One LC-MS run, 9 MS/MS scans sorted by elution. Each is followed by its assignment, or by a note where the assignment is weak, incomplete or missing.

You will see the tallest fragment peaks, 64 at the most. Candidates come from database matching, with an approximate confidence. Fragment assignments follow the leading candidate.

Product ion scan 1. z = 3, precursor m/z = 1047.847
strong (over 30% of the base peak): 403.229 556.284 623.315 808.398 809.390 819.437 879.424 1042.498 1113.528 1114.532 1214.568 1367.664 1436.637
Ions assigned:
403.229	y4
623.315	y6
808.398	y9
879.424	y10
1042.498	y11
1113.528	y12
1214.568	y13
556.284	b6
1114.532	y12 isotope
Potential peptides:
1. RAAAADGHADALFVTSTAAQTAYAGGAGYNAAK as its M+2 isotope (0.90)
Matched intensity: 64%; Backbone bonds with an ion: 8 of 32; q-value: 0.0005; Precursor neutral mass: 3140.519 Da (M+2 peak); Order not fixed by the main ion series: R1-D6, G7-Q20, G25-A27, G28-Y29, N30-K33

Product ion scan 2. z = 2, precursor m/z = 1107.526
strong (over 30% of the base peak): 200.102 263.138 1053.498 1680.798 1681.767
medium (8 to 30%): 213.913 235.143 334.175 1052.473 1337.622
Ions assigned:
1052.473	y8
1337.622	y11
1681.767	y15
263.138	b2
334.175	b3
235.143	a2
200.102	internal AQ
Potential peptides:
1. YVAQAGGTEN(+0.98)AVFFESFYGR (0.75)
2. YVAQAGGTENAVFFESFYGR as its M+1 isotope (0.10)
A deamidated peptide is hard to tell from a heavier isotope of the unmodified one.
Precursor neutral mass: 2213.037 Da

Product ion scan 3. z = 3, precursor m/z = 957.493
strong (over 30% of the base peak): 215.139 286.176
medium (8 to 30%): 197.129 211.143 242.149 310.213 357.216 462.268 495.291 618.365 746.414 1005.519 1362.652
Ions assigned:
462.268	y4
618.365	y6
746.414	y8
1005.519	y10
1362.652	y13
215.139	b2
286.176	b3
357.216	b4
197.129	b2-H2O
211.143	internal PI
310.213	internal PIV
495.291	internal PIVNA
Potential peptides:
1. TIAAPIVNAFASDHVDELMQGAGVSLSR as its M+1 isotope (0.85)
Matched intensity: 97%; Backbone bonds with an ion: 8 of 27; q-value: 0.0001; Precursor neutral mass: 2869.457 Da (M+1 peak); Order not fixed by the main ion series: T1-I2, P5-V15, D16-L18, M19-Q20, G21-A22, G23-V24, S25-R28

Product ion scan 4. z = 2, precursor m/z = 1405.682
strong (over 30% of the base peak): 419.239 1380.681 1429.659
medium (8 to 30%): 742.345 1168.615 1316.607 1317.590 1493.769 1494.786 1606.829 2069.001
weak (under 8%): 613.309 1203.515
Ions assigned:
419.239	y3
1168.615	y10
1380.681	y12
1493.769	y13
1606.829	y14
613.309	b6
742.345	b7
1203.515	b11
1316.607	b12
1429.659	b13
Potential peptides:
1. GFASIHESDMQLIPDVTTAYVDPFR as its M+1 isotope (0.90)
Matched intensity: 88%; Backbone bonds with an ion: 7 of 24; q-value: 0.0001; Precursor neutral mass: 2809.349 Da (M+1 peak); Order not fixed by the main ion series: G1-H6, S8-Q11, P14-D15, V16-D22, P23-R25

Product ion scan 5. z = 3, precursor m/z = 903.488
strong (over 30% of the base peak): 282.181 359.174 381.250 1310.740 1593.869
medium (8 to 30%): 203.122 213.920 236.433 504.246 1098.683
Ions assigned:
1098.683	y10
1310.740	y12
1593.869	y15
359.174	b3
203.122	a2
282.181	internal PAI
381.250	internal VPAI
504.246	internal VQFE
Potential peptides:
1. MVQFEVPAIVPADPDANVADLLVKR as its M+1 isotope (0.60)
Precursor neutral mass: 2707.442 Da (M+1 peak)

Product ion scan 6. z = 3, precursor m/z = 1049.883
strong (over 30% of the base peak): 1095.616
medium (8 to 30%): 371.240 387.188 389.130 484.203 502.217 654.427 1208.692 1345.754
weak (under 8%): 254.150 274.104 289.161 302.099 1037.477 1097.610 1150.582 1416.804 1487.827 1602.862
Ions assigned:
371.240	y3
654.427	y6
1095.616	y11
1208.692	y12
1345.754	y13
1416.804	y14
1487.827	y15
1602.862	y16
387.188	b4
502.217	b5
254.150	b3-H2O
484.203	b5-H2O
274.104	internal SAD
302.099	internal ADD
389.130	internal SADD
Potential peptides:
1. ISADDLSTVLEATEVDAAHLPATGDAVIPVR as its M+1 isotope (0.90)
Matched intensity: 92%; Backbone bonds with an ion: 10 of 30; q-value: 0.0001; Precursor neutral mass: 3146.627 Da (M+1 peak); Order not fixed by the main ion series: I1-D4, L6-V15, P21-D25, A26-I28, P29-R31

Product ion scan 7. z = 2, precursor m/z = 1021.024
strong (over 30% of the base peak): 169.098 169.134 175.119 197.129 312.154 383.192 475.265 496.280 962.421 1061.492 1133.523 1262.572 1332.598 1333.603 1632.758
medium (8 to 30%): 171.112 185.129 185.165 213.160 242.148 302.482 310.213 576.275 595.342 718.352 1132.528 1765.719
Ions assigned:
175.119	y1
576.275	y6
718.352	y8
962.421	y10
1061.492	y11
1132.528	y12
1332.598	y14
213.160	b2
310.213	b3
595.342	b6
185.165	a2
312.154	internal PVD
383.192	internal PVDA
496.280	internal PVDAI
1133.523	y12 isotope
1333.603	y14 isotope
Potential peptides:
1. IVPVDAIAEAVEDAAGGSAER as its M+1 isotope (0.99)
Matched intensity: 61%; Backbone bonds with an ion: 10 of 20; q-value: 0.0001; Precursor neutral mass: 2040.033 Da (M+1 peak); Order not fixed by the main ion series: I1-V2, V4-A6, A8-E9, E12-D13, G16-E20

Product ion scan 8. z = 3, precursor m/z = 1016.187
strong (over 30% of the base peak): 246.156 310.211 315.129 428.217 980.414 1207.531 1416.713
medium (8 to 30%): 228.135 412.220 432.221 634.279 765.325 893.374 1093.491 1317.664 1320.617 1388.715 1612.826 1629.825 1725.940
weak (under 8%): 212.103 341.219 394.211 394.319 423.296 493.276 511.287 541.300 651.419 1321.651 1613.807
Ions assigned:
246.156	y2
432.221	y4
634.279	y6
765.325	y7
893.374	y8
980.414	y9
1093.491	y10
1207.531	y11
1320.617	y12
1629.825	y15
315.129	b3
428.217	b4
541.300	b5
1317.664	b12
1416.713	b13
1612.826	b15
1725.940	b16
1388.715	a13
228.135	internal IN
310.211	internal PVI
341.219	internal IIN
423.296	internal PVII
Potential peptides:
1. DAQLIAESFREGVPVIINLSQMSDADAR as its M+1 isotope (0.99)
Matched intensity: 91%; Backbone bonds with an ion: 15 of 27; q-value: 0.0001; From protein: Cell division protein SepF (sepF, A0ACD4BAF6); Precursor neutral mass: 3045.539 Da (M+1 peak); Order not fixed by the main ion series: D1-Q3, A6-G12, P14-V15, S23-D24, A25-D26, A27-R28

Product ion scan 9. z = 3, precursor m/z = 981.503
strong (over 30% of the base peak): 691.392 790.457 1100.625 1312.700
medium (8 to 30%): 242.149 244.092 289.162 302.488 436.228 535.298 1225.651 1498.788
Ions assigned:
289.162	y3
436.228	y4
535.298	y5
691.392	y7
790.457	y8
1100.625	y12
1312.700	y14
1498.788	y16
244.092	b3
1225.651	b12
242.149	internal IQ
Potential peptides:
1. GGEIQLTDALQVM(+15.99)AADPDGPGVVGVVFGGR as its M+1 isotope (0.90)
Matched intensity: 96%; Backbone bonds with an ion: 10 of 29; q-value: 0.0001; Precursor neutral mass: 2941.487 Da (M+1 peak); Order not fixed by the main ion series: G1-E3, I4-V12, M13-A14, A15-D16, P17-D18, G19-V22, G24-V25, G28-R30

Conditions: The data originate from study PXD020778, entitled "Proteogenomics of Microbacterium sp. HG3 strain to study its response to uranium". The specimen is from Microbacterium sp. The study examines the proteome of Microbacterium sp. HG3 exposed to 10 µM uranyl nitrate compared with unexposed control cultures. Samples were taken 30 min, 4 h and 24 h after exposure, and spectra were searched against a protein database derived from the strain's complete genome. Experimental condition: strain: HG3. Digest: trypsin. Spectra from Q Exactive HF.